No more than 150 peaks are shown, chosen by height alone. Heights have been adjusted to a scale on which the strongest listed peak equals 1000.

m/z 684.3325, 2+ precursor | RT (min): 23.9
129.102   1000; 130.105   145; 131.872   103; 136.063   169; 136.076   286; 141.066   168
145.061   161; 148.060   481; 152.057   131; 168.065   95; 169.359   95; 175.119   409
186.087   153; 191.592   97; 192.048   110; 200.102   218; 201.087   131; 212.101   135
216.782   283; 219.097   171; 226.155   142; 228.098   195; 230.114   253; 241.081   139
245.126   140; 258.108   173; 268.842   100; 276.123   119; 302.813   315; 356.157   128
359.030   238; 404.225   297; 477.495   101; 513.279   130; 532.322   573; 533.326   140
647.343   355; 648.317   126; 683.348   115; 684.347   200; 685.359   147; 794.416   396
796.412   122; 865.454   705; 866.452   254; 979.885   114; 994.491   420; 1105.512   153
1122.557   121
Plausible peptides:
1. SGTQEAFDKTQR	almost certain, 99%
PTMs: none
Formula: C56H90N18O22
Backbone bonds with an ion: 9 of 11
Neutral mass: 1366.650 Da
Ions assigned: 175.119 y1 | 404.225 y3 | 532.322 y4 | 647.343 y5 | 794.416 y6 | 865.454 y7 | 994.491 y8 | 1122.557 y9 | 145.061 b2 | 228.098 b3-H2O | 356.157 b4-H2O | 533.326 y4 13C | 866.452 y7 13C

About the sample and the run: The sample: material: conidial surface peptides (trypsin shaving); medium: potato dextrose agar. Proteolysis was carried out with trypsin. Measured on Q Exactive HF.